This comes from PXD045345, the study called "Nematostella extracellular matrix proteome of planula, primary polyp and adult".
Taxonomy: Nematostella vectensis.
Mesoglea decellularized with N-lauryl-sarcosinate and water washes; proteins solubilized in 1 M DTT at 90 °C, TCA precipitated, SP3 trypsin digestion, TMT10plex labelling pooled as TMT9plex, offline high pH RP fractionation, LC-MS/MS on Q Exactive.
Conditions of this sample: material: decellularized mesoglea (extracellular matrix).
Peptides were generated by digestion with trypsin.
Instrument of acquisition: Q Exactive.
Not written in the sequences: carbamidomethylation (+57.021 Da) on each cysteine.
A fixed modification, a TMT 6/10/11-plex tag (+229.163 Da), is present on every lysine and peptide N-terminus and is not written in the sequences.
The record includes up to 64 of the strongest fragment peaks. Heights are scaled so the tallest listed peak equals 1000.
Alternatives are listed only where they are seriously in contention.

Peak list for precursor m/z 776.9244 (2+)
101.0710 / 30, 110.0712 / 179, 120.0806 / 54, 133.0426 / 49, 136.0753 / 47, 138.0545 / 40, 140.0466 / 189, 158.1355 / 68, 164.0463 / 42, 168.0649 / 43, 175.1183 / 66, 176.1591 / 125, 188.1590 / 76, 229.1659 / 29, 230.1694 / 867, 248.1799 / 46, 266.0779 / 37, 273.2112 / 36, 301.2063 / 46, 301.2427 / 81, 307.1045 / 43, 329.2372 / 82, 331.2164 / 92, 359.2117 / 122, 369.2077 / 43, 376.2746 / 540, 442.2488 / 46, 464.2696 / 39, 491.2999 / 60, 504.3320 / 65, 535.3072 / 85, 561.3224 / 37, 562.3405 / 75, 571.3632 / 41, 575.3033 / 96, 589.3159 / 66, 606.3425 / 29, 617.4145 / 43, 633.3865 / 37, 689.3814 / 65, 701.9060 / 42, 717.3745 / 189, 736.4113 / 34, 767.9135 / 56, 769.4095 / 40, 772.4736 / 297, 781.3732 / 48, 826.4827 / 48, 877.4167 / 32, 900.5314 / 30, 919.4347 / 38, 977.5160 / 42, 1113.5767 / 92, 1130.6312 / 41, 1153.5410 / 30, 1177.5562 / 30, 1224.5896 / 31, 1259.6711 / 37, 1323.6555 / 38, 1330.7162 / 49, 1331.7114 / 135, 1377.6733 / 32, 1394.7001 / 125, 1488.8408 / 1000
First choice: EM(ox)FQPLADK
ID confidence: very high
Next best: n/a
Precursor mass error: -1.9 ppm
Share of listed intensity explained: 42%
Cleavages seen: 6 of 8
Protein: Nucleoredoxin (NEMVEDRAFT_v1g184789, A7S2B8)
Neutral mass: 1551.834 Da
Peaks accounted for:
101.0710 / 30 Imm-Q, 110.0712 / 179 unknown, 120.0806 / 54 Imm-F, 133.0426 / 49 unknown, 136.0753 / 47 unknown, 138.0545 / 40 unknown, 140.0466 / 189 unknown, 158.1355 / 68 unknown, 164.0463 / 42 unknown, 168.0649 / 43 unknown, 175.1183 / 66 unknown, 176.1591 / 125 unknown, 188.1590 / 76 unknown, 229.1659 / 29 unknown, 230.1694 / 867 tag ion, 248.1799 / 46 unknown, 266.0779 / 37 unknown, 273.2112 / 36 unknown, 301.2063 / 46 unknown, 301.2427 / 81 unknown, 307.1045 / 43 unknown, 329.2372 / 82 unknown, 331.2164 / 92 a1, 359.2117 / 122 b1, 369.2077 / 43 unknown, 376.2746 / 540 y1, 442.2488 / 46 b2-CH4SO, 464.2696 / 39 unknown, 491.2999 / 60 y2, 504.3320 / 65 unknown, 535.3072 / 85 unknown, 561.3224 / 37 unknown, 562.3405 / 75 y3, 571.3632 / 41 unknown, 575.3033 / 96 unknown, 589.3159 / 66 b3-CH4SO, 606.3425 / 29 unknown, 617.4145 / 43 unknown, 633.3865 / 37 unknown, 689.3814 / 65 unknown, 701.9060 / 42 unknown, 717.3745 / 189 b4-CH4SO, 736.4113 / 34 unknown, 767.9135 / 56 parent-H2O²⁺, 769.4095 / 40 unknown, 772.4736 / 297 y5, 781.3732 / 48 b4, 826.4827 / 48 unknown, 877.4167 / 32 unknown, 900.5314 / 30 y6, 919.4347 / 38 unknown, 977.5160 / 42 unknown, 1113.5767 / 92 b8-CH4SO, 1130.6312 / 41 y8-CH4SO, 1153.5410 / 30 unknown, 1177.5562 / 30 unknown, 1224.5896 / 31 unknown, 1259.6711 / 37 unknown, 1323.6555 / 38 unknown, 1330.7162 / 49 unknown, 1331.7114 / 135 unknown, 1377.6733 / 32 unknown, 1394.7001 / 125 unknown, 1488.8408 / 1000 unknown